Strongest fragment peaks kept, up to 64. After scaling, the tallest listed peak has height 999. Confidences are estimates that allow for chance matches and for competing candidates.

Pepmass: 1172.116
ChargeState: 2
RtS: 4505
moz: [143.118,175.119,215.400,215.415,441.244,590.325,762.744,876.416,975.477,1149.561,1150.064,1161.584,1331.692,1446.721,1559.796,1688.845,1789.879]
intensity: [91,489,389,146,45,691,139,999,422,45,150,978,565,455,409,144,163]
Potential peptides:
1. AVAQALTEIN[Deamidated]GISVVGGGDSASAVR | 90%
Modified residues: deamidation on N10
Molecular formula: C98H167N29O37
Share of listed intensity explained: 86%
Cleavages seen: 11 of 24
Order not shown by the fragments: A1-A5, G11-I12, S13-V14, G16-D19, S20-V24
Labelled peaks:
y1 175.119
y6 590.325
y10 876.416
y11 975.477
y13 1161.584
y15 1331.692
y16 1446.721
y17 1559.796
y18 1688.845
y19 1789.879
b5 441.244
a2 143.118

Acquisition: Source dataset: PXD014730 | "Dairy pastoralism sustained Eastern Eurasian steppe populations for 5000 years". Sample details: organism: Homo sapiens (ancient); material: dental calculus; extract: demineralized, SP3 protein extraction. Digestion: trypsin. Analysis was carried out on Q Exactive.